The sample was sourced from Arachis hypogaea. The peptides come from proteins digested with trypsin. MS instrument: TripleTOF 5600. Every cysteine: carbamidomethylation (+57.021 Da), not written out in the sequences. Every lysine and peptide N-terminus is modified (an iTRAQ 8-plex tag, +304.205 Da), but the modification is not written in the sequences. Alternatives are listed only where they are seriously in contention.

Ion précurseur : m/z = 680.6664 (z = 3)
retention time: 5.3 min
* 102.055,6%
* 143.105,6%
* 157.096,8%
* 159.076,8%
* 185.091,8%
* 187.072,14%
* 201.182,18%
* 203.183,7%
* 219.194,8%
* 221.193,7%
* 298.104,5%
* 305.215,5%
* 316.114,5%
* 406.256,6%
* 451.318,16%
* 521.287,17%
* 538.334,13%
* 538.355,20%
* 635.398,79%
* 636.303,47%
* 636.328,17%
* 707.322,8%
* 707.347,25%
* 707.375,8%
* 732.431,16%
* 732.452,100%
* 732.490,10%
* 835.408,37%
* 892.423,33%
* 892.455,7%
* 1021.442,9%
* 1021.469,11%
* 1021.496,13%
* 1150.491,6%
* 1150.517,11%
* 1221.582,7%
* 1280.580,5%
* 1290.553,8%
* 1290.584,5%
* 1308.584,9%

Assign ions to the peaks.
| m/z | ion |
|---|---|
| 102.055 | imm E |
| 157.096 | internal SP-CO |
| 159.076 | internal AS |
| 185.091 | internal SP |
| 187.072 | internal DA |
| 298.104 | internal GEE-H2O |
| 316.114 | internal GEE |
| 406.256 | b1+ |
| 451.318 | y1+ |
| 521.287 | b2+ |
| 538.355 | y2+ |
| 635.398 | y3+ |
| 636.303 | b3+ |
| 707.347 | b4+ |
| 732.452 | y4+ |
| 835.408 | b5+ |
| 892.423 | b6+ |
| 1021.469 | b7+ |
| 1150.517 | b8+ |
| 1280.580 | a10+ |
| 1290.584 | b10-H2O+ |
| 1308.584 | b10+ |

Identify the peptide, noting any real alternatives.
TDDAQGEEASPPSK (0.99)

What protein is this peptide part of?
Uncharacterized protein (Ahy_A09g045038, A0A445BLD8), residues 47 to 60; the same sequence is also encoded elsewhere (other genes: 2).

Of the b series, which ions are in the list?
b1, b2, b3, b4, b5, b6, b7, b8 and b10.

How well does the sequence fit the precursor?
The computed m/z is 680.6829; the error is therefore -24.2 ppm.